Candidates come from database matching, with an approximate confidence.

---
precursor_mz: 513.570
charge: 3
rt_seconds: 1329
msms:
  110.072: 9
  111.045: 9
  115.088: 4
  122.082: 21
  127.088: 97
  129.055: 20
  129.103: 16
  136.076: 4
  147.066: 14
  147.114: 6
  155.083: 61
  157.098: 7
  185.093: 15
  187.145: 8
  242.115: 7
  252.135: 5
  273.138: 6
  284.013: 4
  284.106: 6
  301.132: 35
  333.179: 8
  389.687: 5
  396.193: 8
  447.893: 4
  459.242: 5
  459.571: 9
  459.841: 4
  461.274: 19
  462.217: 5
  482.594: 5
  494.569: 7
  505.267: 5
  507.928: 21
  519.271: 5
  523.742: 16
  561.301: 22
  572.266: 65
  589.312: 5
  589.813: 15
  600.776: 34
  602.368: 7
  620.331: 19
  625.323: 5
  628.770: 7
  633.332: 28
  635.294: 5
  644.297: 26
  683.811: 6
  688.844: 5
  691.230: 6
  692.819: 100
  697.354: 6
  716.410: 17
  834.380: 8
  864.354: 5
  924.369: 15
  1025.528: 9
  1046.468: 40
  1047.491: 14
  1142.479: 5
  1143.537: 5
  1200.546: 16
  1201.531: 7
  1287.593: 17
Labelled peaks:
147.114  y1
333.179  y3
461.274  y4
834.380  y7
1046.468  y9
523.742  y9++
1143.537  y10
572.266  y10++
1200.546  y11
600.776  y11++
1287.593  y12
644.297  y12++
692.819  y13++
462.217  y13+++
494.569  y14+++
155.083  b2
252.135  b3
396.193  b5
129.103  y1-H2O
635.294  y12-H2O++
683.811  y13-H2O++
127.088  a2
157.098  int(PS-CO)
185.093  int(PS)
242.115  int(PSG)
Putative IDs:
  GPPSGPPDEEDKGEK: very likely
Elemental formula: C64H99N17O27 | Intensity explained: 60% | From protein: Complement component C1q receptor (CD93, Q9NPY3) | Position in protein: 475-489

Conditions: In terms of species, the sample is from Homo sapiens. Fragmentation by HCD.